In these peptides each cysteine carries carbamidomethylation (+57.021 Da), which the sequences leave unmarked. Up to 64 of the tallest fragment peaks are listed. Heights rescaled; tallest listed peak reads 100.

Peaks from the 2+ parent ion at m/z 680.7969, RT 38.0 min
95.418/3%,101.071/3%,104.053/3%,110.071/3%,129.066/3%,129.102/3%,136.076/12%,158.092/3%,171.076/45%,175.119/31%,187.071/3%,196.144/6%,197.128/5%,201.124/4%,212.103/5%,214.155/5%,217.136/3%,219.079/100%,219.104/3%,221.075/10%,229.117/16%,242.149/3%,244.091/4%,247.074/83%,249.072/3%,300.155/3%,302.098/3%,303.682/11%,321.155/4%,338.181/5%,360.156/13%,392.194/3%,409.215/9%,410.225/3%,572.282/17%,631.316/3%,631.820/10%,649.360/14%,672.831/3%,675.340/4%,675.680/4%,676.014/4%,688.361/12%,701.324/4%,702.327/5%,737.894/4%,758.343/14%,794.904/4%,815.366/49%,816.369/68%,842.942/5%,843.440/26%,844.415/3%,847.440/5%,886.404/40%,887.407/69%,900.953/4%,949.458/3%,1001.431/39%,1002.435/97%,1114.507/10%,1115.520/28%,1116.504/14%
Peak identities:
int. AG-CO: 101.071
immonium M: 104.053
int. AG: 129.066
immonium Y: 136.076
y1-NH3: 158.092
y1: 175.119
int. DA: 187.071
int. LD-CO: 201.124
a2: 219.079
int. LD: 229.117
int. DAG: 244.091
b2: 247.074
int. LDA: 300.155
y2-NH3: 321.155
y2: 338.181
b3: 360.156
y3-NH3: 392.194
y3: 409.215
y4: 572.282
y5: 701.324
y6: 758.343
y7: 815.366
y8: 886.404
y9: 1001.431
y10: 1114.507
Plausible peptides:
- DMLDAGGEYAYR (0.99)
Modified residues: none; Molecular formula: C58H85N15O21S; Precursor error: +2.0 ppm; Cleavages seen: 10 of 11; Neutral mass: 1359.579 Da; Order taken from the database: D1-M2

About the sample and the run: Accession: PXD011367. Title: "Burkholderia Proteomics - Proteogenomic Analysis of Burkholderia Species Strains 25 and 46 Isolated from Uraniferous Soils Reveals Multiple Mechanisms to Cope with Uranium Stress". The sample under study is from Burkholderia sp. H5.7(2011). Conditions of this sample: strain: SRS-46; genome: SAMN08567954; material: cells; treatment: untreated (no uranium); dose: 0 µM uranium; time: 1 day; medium: 4 M medium with 0.04% yeast extract. The protein sample was treated with trypsin for digestion. Acquisition instrument: Q Exactive.